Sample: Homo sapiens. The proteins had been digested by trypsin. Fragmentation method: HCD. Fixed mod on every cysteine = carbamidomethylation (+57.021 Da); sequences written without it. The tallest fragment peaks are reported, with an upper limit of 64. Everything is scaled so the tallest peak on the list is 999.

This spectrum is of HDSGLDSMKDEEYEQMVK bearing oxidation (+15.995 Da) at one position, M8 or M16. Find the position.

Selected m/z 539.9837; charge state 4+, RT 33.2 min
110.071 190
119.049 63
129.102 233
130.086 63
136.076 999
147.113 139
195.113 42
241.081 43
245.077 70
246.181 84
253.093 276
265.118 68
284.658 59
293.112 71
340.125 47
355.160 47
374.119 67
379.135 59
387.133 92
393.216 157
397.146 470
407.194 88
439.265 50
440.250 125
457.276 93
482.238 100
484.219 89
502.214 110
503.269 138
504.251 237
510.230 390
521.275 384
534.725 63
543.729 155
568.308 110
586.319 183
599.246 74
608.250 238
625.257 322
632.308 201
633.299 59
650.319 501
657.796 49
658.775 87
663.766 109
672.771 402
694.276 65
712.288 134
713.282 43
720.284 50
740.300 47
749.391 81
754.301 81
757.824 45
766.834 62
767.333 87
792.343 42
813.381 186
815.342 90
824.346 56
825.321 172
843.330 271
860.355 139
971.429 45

It sits on M16: HDSGLDSMKDEEYEQM[+15.9949]VK. With the modification on M16 there is a fit to y4 at 521.275, y5 at 650.319 and b12^2+ at 672.771; with it on M8 there is not.

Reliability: 0.99
Ion assignments:
- 147.113: y1
- 246.181: y2
- 393.216: y3
- 521.275: y4
- 650.319: y5
- 813.381: y6
- 407.194: y6^2+
- 657.796: y10^2+
- 766.834: y12^2+
- 824.346: y13^2+
- 253.093: b2
- 340.125: b3
- 397.146: b4
- 510.230: b5
- 625.257: b6
- 712.288: b7
- 843.330: b8
- 971.429: b9
- 543.729: b10^2+
- 608.250: b11^2+
- 672.771: b12^2+
- 754.301: b13^2+
- 129.102: y1-H2O
- 130.086: y1-NH3
- 457.276: y4-CH4SO
- 504.251: y4-NH3
- 586.319: y5-CH4SO
- 632.308: y5-H2O
- 757.824: y12-H2O^2+
- 792.343: y13-CH4SO^2+
- 815.342: y13-H2O^2+
- 379.135: b4-H2O
- 694.276: b7-H2O
- 825.321: b8-H2O
- 534.725: b10-H2O^2+
- 599.246: b11-H2O^2+
- 663.766: b12-H2O^2+
- 482.238: a5
- 245.077: int(DE)
- 265.118: int(EY-CO)
- 293.112: int(EY)
- 374.119: int(DEE)
- 502.214: int(KDEE)
- 110.071: Imm-H
- 136.076: Imm-Y
- 767.333: y12^2+ M+1